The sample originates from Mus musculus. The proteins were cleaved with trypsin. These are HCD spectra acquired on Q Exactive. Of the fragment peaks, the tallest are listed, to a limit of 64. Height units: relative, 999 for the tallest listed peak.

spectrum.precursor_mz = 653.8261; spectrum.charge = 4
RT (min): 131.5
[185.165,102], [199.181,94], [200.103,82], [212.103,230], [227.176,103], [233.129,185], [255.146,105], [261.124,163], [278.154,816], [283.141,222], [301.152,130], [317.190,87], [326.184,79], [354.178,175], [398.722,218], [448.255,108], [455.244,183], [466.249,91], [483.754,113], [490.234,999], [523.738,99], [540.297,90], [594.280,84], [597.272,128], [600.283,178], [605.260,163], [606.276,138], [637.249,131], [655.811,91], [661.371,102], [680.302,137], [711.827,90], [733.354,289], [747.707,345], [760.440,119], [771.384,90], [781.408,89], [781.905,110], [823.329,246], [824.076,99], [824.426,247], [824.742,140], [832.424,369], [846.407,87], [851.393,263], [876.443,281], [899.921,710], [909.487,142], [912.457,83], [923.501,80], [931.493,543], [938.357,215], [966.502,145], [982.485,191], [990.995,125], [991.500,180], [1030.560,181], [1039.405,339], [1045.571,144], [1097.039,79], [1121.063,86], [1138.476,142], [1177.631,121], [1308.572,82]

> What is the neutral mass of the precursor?
2611.275 Da [(m/z − 1.00728) × 4].

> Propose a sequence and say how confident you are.
AAGTAPSGAHTEPWTFVVVKDPDMK (99%)

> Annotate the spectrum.
mz,ion
200.103,b3
261.124,y2-NH3
278.154,y2
283.141,b4-H2O
301.152,b4
354.178,b5-H2O
466.249,y8++
490.234,y4
605.260,y5
733.354,y6
747.707,y20+++
771.384,y21+++
781.408,y13++
781.905,y13++ iso1
824.076,y23+++
832.424,y7
931.493,y8
991.500,y17-H2O++
1030.560,y9
1121.063,y20++
1177.631,y10

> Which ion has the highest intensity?
The peak at m/z 490.234 is the ion y4, which here means the last 4 residues (PDMK), charge 1+.